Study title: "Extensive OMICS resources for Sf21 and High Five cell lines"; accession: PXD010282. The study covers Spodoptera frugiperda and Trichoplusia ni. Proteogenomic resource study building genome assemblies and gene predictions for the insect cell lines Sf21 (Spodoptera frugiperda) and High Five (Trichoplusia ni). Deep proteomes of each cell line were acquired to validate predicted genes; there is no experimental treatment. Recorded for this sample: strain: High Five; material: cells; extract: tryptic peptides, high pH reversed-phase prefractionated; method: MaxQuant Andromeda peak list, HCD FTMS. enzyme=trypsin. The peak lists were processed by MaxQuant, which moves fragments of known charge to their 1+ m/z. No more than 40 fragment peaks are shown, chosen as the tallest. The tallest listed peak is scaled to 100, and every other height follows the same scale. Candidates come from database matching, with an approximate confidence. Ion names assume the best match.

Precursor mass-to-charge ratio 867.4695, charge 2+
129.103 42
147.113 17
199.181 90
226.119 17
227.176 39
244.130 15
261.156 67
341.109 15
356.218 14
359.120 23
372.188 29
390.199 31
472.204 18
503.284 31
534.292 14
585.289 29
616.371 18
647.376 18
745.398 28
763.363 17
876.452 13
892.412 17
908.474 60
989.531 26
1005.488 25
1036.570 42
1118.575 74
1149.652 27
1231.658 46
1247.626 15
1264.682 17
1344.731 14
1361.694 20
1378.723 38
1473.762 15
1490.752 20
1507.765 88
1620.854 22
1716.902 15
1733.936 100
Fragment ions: y1-H2O 129.103; y1 147.113; a2 199.181; b2 227.176; y2-NH3 244.130; y2 261.156; int END-H2O 341.109; b3 356.218; int END 359.120; y3-H2O 372.188; y3 390.199; int IEND 472.204; y4 503.284; int LKYE 534.292; b5 585.289; y5 616.371; y7 908.474; b8 989.531; y8 1036.570; b9 1118.575; y9 1149.652; b10 1231.658; y10 1264.682; b11 1344.731; y11-NH3 1361.694; y11 1378.723; y12-NH3 1490.752; y12 1507.765; y13 1620.854; parent 1733.936
Assignment: LIENDLKYEIIENK
Confidence: 99%
Competing matches: none close
PTMs: none | Matched intensity: 86% | Backbone bonds with an ion: 13 of 13 | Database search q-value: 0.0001 | Order not fixed by the main ion series: none